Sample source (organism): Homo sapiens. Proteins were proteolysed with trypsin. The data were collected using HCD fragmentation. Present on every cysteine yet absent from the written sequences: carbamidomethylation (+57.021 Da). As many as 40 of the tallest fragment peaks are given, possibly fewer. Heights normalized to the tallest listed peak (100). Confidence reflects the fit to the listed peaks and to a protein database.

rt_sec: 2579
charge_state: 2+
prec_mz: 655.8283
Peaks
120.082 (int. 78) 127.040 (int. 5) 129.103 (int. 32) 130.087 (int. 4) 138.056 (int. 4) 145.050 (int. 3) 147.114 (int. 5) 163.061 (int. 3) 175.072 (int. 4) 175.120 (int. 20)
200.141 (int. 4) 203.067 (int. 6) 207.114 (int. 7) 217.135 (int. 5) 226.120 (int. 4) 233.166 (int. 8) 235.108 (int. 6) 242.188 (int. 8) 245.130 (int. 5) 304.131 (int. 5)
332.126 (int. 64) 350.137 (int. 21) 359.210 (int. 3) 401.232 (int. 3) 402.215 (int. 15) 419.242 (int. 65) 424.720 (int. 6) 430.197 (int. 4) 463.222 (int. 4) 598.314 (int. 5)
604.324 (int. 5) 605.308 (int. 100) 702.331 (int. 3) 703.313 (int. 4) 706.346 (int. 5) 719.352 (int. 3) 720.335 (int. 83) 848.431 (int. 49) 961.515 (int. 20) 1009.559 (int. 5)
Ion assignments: {"y1": 175.120, "y3": 419.242, "y5": 605.308, "y6": 720.335, "y7": 848.431, "y7^2+": 424.720, "y8": 961.515, "y10^2+": 598.314, "b2": 203.067, "b3": 350.137, "b4": 463.222, "b6": 706.346, "y3-18": 401.232, "y3-17": 402.215, "y6-18": 702.331, "y6-17": 703.313, "b3-18": 332.126, "a2": 175.072, "internal SF-28": 207.114, "internal PF-28": 217.135, "internal SF": 235.108, "internal LK": 242.188, "internal PF": 245.130, "internal KDGQ(+0.98)": 430.197, "imm(F)": 120.082}
Matches:
- DSFLKDGQ(+0.98)PFR	99%
PTMs: deamidation on Q8; Precursor error: +9.0 ppm; Bonds covered: 8 of 10; Precursor neutral mass: 1309.642 Da